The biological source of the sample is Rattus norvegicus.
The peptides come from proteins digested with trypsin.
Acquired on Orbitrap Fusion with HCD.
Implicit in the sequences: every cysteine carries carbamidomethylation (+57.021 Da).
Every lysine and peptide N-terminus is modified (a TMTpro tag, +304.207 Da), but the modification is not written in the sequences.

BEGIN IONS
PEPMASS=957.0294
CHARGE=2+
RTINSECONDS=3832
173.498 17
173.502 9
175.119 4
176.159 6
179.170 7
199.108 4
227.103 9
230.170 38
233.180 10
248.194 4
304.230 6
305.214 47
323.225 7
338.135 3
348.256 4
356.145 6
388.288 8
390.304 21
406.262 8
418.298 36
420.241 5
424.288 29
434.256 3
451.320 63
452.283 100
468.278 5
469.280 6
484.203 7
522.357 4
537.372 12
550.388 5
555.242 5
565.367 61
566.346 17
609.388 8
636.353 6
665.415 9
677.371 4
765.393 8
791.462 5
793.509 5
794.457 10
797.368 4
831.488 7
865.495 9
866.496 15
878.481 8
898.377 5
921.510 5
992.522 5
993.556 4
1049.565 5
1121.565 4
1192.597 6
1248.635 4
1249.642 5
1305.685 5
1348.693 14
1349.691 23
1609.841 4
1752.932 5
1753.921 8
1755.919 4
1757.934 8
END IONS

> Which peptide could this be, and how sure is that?
1. FLPEEQAEVDK, confident

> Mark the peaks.
452.283 b1; 451.320 y1; 565.367 b2; 305.214 cleaved tag; 424.288 a1; 566.346 y2; 1348.693 y9; 537.372 a2; 794.457 y4; 665.415 y3; 865.495 y5; 227.103 int. PE; 484.203 int. PEEQ; 356.145 int. PEE; 1249.642 b8 13C; 791.462 b4; 555.242 int. PEEQA; 1248.635 b8; 199.108 int. PE-CO; 993.556 y6; 338.135 int. PEE-H2O

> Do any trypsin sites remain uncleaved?
None were missed.

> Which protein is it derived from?
MTOR-associated protein MEAK7 (Meak7, A0ABK0LQB5), residues 16 to 26.

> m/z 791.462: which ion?
Identity of m/z 791.462: b4 - the first 4 residues (FLPE), charge 1+.

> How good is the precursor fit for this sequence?
Theory gives m/z 957.0292; the error is then +0.2 ppm.